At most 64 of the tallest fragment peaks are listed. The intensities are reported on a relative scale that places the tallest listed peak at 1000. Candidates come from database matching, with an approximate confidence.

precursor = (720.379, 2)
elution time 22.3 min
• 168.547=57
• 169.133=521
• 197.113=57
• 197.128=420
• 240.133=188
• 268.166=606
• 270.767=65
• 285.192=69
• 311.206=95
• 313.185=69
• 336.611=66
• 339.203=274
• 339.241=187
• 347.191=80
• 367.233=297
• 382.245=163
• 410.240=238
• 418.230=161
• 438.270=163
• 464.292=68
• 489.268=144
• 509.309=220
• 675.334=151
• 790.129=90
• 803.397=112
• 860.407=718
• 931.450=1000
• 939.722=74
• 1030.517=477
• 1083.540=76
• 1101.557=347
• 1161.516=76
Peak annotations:
  347.191 y3 +AEK
  418.230 y4 +A
  489.268 y5 +A
  675.334 y7 +GE
  803.397 y9 +GA
  860.407 y10 +G
  931.450 y11 +A
  1030.517 y12 +V
  1101.557 y13 +A
  240.133 b3 +AAP
  339.203 b4 +V
  410.240 b5 +A
  509.309 b6 +V
  1083.540 y13-H2O
  311.206 a4
  382.245 a5
  169.133 int PV-CO
  197.128 int PV
  268.166 int APV
  367.233 int PVAV
  438.270 int PVAVA
Top candidate: AAPVAVAGGAGEAAAEK
Est. probability: 99%
Alternatives: none close
Modified residues: none
Bonds covered: 10 of 16
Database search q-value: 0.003
Neutral mass: 1438.743 Da
Order not fixed by the main ion series: A1-P3, G9-A10, G11-E12, A15-K17

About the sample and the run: The peptides come from proteins digested with trypsin. Instrument used: Q Exactive HF. Fragmentation used: HCD.